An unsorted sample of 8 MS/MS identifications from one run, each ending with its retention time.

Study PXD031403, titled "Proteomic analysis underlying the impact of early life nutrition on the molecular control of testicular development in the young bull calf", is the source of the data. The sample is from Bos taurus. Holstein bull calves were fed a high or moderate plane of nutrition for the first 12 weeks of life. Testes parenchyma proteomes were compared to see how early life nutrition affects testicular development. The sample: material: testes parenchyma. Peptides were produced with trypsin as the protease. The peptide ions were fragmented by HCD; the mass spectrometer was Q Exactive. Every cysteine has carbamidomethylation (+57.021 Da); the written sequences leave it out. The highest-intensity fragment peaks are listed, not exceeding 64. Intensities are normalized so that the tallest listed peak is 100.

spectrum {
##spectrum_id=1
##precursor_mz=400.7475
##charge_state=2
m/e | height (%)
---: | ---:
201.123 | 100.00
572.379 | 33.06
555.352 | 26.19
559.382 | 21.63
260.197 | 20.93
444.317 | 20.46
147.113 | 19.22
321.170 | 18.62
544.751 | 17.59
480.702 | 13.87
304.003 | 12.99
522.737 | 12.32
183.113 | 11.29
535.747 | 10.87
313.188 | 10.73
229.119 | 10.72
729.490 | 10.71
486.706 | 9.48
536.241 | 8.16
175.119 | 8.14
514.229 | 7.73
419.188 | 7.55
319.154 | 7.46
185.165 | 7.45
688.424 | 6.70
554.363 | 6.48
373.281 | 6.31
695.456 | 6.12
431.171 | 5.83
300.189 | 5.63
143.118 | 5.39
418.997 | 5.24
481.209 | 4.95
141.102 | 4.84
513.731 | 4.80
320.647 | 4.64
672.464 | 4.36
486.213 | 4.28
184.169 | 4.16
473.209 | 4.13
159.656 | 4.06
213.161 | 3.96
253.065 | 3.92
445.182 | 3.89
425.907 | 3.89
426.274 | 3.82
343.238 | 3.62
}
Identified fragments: y1 +K = 147.113, y2 +L = 260.197, y3 +L = 373.281, y4 +A = 444.317, y5 +Q = 572.379, y6²⁺ +L = 343.238, b2 +DL = 229.119, y5-NH3 = 555.352, a2 = 201.123, LQA internal = 313.188, LQAL internal = 426.274
Putative peptide: DLQALLK (99%)
tR = 66.7 min

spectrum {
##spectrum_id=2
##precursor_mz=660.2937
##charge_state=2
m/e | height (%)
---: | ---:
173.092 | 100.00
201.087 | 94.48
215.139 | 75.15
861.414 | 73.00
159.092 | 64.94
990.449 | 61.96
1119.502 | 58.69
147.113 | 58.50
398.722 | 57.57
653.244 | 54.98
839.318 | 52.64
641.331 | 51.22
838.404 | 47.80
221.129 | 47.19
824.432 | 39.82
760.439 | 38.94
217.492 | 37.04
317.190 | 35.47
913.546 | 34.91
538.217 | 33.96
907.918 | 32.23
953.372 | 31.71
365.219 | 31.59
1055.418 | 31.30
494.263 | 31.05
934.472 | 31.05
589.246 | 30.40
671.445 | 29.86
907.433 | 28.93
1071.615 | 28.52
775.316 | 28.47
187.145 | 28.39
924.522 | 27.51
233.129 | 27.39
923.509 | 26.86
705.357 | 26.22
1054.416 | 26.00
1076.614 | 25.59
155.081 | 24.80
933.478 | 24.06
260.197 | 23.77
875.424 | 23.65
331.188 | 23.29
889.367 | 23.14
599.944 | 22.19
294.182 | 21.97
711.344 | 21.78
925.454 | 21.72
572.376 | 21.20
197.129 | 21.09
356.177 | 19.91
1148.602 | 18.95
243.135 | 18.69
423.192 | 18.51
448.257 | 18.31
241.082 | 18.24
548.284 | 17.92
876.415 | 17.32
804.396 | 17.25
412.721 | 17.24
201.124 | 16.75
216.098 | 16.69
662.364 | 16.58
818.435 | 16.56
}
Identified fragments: y1 +K = 147.113, y2 +F = 294.182, y3 +A = 365.219, y4 +E = 494.263, y5 +F = 641.331, y6 +Y = 804.396, y7 +G = 861.414, y9 +EE = 1119.502, b2 +AE = 201.087, a2 = 173.092
Putative peptide: AEEEGYFEAFK (99%)
Probable co-eluting peptide: EIYNQVNVVLK (2+), giving b2 = 243.135, y2 = 260.197, y5 = 572.376, y6 = 671.445, y8 = 913.546, y9 = 1076.614
tR = 65.2 min

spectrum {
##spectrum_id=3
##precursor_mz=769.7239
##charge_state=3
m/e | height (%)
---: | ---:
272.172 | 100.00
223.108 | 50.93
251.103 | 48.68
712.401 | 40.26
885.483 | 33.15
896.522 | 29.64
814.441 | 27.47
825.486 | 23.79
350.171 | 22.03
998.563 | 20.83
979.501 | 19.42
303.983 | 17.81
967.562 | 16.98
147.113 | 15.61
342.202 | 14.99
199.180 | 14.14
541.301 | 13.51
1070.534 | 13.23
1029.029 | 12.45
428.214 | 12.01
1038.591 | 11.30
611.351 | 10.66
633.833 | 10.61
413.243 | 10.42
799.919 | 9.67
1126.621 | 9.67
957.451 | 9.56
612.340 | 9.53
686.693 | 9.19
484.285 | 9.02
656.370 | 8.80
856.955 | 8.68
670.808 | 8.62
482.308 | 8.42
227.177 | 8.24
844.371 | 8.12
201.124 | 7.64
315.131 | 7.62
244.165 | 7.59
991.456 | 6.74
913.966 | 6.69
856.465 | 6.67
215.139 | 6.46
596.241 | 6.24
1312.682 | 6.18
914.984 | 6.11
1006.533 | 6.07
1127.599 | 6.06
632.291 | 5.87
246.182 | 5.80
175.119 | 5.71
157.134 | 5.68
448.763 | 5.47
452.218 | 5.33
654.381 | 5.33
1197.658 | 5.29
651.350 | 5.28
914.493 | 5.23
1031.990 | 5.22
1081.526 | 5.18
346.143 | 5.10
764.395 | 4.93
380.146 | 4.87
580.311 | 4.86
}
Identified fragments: y1 +K = 147.113, y2 +V = 246.182, y4 +HV = 482.308, y5 +E = 611.351, y6 +T = 712.401, y7 +I = 825.486, y7²⁺ = 413.243, y8 +A = 896.522, y8²⁺ = 448.763, y9 +A = 967.562, y9²⁺ = 484.285, y10 +A = 1038.591, y15²⁺ = 799.919, y16²⁺ +I = 856.465, y17²⁺ +D = 913.966, y18²⁺ +M = 979.501, y19²⁺ +V = 1029.029, b2 +SY = 251.103, b3 +V = 350.171, b5 +MD = 596.241, b12²⁺ = 670.808, a2 = 223.108, IT internal = 215.139, VMD internal = 346.143
Putative peptide: SYVMDIKDSTEAAAITEHVVK (99%)
Probable co-eluting peptide: LLDAQLATGGIVDPR (2+), giving y1 = 175.119, b2 = 227.177, y2 = 272.172, b3 = 342.202, b5 = 541.301, b6 = 654.381, y6 = 656.370, y8 = 814.441, y9 = 885.483, y10 = 998.563, y11 = 1126.621, y12 = 1197.658, y13 = 1312.682
tR = 74.9 min

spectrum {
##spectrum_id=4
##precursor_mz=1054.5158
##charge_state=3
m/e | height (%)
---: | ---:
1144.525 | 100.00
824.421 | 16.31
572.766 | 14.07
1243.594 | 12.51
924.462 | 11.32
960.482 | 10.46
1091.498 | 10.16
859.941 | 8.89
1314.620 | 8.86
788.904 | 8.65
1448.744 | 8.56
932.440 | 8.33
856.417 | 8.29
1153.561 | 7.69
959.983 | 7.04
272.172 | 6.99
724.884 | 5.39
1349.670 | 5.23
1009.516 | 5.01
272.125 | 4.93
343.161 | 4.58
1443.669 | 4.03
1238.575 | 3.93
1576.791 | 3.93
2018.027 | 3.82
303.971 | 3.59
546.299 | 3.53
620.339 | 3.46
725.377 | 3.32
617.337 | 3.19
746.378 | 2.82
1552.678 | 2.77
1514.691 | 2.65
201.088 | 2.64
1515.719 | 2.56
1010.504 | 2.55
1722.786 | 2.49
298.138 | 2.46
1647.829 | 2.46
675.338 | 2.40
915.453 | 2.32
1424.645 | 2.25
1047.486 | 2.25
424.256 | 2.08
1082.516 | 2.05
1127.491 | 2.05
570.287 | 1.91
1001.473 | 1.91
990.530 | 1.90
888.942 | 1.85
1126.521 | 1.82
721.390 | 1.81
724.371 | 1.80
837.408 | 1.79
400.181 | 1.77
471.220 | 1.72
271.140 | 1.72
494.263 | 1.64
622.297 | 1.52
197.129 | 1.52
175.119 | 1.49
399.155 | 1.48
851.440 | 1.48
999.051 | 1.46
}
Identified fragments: y1 +R = 175.119, y5 = 546.299, y6 +A = 617.337, y7 +E = 746.378, y9 +GE = 932.440, y10 +D = 1047.486, y11 +P = 1144.525, y11²⁺ = 572.766, y12 +V = 1243.594, y12²⁺ = 622.297, y13 +A = 1314.620, y14 +E = 1443.669, y15 +A = 1514.691, b2 +AE = 201.088, b3 +A = 272.125, b4 +A = 343.161, b8 = 856.417, b10 +PE = 1082.516, b11 +A = 1153.561, b13 +PV = 1349.670, b13²⁺ = 675.338, b14 +V = 1448.744, b15 +Q = 1576.791, b15²⁺ = 788.904, b16 +A = 1647.829, b16²⁺ = 824.421, b17²⁺ +A = 859.941, b18²⁺ +E = 924.462, b19²⁺ +A = 959.983, b20 +V = 2018.027, b20²⁺ = 1009.516, y11-H2O = 1126.521, y11-NH3 = 1127.491, b18-H2O²⁺ = 915.453, PV internal = 197.129, QAA internal = 271.140, PEA internal = 298.138, PDGE internal = 399.155, QAAE internal = 400.181, PVVQ internal = 424.256, PEAPV internal = 494.263, b19²⁺ 13C = 960.482
Putative peptide: AEAAEDLRPEAPVVQAAEAVPDGEEAGSVQR (99%)
tR = 69.5 min

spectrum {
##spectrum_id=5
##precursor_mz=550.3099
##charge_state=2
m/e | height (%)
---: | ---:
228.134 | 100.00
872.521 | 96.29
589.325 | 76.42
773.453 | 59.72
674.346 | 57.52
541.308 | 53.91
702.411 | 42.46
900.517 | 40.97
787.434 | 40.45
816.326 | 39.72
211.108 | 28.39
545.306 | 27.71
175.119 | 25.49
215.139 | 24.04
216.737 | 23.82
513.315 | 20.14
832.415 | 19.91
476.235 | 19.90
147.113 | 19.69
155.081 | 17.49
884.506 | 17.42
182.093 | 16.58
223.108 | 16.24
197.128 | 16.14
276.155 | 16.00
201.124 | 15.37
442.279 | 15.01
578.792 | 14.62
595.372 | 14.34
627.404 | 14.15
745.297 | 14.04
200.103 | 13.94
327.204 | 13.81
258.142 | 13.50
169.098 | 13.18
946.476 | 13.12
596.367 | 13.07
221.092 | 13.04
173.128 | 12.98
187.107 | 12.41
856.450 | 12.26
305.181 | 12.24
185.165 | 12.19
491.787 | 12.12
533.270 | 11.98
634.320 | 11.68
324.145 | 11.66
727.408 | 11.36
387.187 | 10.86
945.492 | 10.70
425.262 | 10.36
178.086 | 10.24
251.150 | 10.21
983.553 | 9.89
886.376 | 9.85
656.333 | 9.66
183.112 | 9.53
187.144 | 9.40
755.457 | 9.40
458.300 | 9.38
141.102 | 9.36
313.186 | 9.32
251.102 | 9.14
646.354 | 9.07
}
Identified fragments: y1 +R = 175.119, y4 +EQL = 545.306, y5 +E = 674.346, y6 +L = 787.434, y7 +L = 900.517, b2 +QA = 200.103, b3 +L = 313.186, y5-H2O = 656.333, b2-H2O = 182.093, precursor-H2O²⁺ = 541.308
Putative peptide: QALLEEQLR (99%)
Probable co-eluting peptide: VQVALGNIASK (2+), giving y1 = 147.113, b2 = 228.134, y3 = 305.181, b3 = 327.204, y7 = 702.411, y8 = 773.453, y9 = 872.521
tR = 51.2 min

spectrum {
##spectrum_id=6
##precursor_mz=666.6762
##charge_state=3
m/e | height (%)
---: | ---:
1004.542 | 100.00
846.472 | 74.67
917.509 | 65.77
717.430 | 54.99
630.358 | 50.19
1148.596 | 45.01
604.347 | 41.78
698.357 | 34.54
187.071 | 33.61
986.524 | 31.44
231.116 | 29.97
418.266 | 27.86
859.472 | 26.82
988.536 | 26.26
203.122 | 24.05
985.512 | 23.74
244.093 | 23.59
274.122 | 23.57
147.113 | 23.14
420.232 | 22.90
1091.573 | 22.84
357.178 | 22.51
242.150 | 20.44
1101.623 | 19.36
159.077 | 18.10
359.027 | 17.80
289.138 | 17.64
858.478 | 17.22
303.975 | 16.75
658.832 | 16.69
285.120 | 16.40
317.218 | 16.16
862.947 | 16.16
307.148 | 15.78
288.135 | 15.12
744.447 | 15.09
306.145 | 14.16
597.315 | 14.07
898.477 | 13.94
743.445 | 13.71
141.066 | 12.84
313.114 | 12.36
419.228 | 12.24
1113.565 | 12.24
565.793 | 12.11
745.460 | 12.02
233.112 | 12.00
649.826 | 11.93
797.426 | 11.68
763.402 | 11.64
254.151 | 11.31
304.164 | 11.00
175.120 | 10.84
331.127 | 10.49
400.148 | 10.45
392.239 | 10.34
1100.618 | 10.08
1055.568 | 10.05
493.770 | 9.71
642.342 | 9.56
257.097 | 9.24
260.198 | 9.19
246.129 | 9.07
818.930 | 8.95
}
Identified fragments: y1 +R = 175.120, y2 +E = 304.164, y5 +GHV = 597.315, y6 +T = 698.357, y7 +V = 797.426, y8 +T = 898.477, y9 +S = 985.512, y10 +Q = 1113.565, y12²⁺ +GL = 642.342, y14²⁺ +LE = 763.402, y16²⁺ +AQ = 862.947, b2 +LC = 274.122, y15-NH3²⁺ = 818.930, a2 = 246.129
Putative peptide: LCAQLEGLQSTVTGHVER (99%)
tR = 67.1 min

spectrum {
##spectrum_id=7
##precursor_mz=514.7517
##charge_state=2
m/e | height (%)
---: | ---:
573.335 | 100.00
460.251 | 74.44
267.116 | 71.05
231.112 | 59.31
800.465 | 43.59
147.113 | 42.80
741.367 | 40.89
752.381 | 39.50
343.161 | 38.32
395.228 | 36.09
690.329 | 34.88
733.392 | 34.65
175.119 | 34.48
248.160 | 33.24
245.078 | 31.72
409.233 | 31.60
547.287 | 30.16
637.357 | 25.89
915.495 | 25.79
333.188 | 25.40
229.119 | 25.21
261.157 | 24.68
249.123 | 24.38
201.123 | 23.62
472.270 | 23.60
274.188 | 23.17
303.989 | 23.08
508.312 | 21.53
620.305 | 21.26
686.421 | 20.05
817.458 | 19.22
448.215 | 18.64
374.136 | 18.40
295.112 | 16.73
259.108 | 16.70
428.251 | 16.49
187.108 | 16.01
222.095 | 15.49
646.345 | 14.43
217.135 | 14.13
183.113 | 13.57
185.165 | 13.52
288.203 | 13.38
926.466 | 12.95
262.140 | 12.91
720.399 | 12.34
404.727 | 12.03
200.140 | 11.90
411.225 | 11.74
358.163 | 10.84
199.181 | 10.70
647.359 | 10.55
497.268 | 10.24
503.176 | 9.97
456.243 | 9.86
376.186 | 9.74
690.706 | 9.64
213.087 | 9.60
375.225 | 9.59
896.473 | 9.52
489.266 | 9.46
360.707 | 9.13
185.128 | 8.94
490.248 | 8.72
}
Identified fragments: y1 +K = 147.113, y2 +T = 248.160, y3 +F = 395.228, y4 +I = 508.312, y5 +E = 637.357, y6 +D = 752.381, b2-H2O = 259.108, b3-H2O = 374.136, b4-H2O = 503.176, a2 = 249.123
Putative peptide: EFDEIFTK (99%)
Probable co-eluting peptide: LDNLLGEVR (2+), giving y1 = 175.119, b2 = 229.119, y2 = 274.188, b3 = 343.161, b4 = 456.243, y4 = 460.251, y5 = 573.335, y6 = 686.421, y7 = 800.465
tR = 63.1 min

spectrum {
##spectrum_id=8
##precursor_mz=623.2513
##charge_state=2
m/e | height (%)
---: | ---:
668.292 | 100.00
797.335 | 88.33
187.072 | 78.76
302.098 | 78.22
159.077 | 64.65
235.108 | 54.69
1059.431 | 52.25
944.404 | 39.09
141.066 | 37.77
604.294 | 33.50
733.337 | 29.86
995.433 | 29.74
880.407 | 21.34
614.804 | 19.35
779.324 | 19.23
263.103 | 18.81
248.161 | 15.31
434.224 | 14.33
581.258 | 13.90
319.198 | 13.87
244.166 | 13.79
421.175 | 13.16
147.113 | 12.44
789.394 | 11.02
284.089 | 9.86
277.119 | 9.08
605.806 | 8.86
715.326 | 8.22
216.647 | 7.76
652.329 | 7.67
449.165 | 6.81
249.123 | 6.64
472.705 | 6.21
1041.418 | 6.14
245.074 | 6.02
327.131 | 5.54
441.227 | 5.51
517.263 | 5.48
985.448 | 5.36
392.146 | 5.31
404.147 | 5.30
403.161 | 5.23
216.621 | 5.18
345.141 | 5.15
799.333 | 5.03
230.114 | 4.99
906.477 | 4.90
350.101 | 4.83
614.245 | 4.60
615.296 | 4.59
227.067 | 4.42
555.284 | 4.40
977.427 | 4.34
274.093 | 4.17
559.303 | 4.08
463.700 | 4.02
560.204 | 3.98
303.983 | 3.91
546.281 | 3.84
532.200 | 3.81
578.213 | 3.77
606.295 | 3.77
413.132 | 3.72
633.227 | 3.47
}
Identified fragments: y1 +K = 147.113, y2 +T = 248.161, y3 +A = 319.198, y4 +D = 434.224, y5 +M(ox) = 581.258, y6 +S = 668.292, y7 +E = 797.335, y8 +F = 944.404, y8²⁺ = 472.705, y9 +D = 1059.431, b2 +GE = 187.072, b3 +D = 302.098, b4 +F = 449.165, b5 +E = 578.213, y5-CH4SO = 517.263, y6-CH4SO = 604.294, y7-CH4SO = 733.337, y7-H2O = 779.324, y8-CH4SO = 880.407, y8-H2O²⁺ = 463.700, y9-CH4SO = 995.433, y9-H2O = 1041.418, b3-H2O = 284.089, b5-H2O = 560.204, a2 = 159.077, a4 = 421.175, precursor-H2O²⁺ = 614.245, DF-CO internal = 235.108, FE-CO internal = 249.123, DF internal = 263.103, FE internal = 277.119, SM(ox)D internal = 350.101, EDF internal = 392.146
Putative peptide: GEDFESM(ox)DATK (99%)
tR = 23.0 min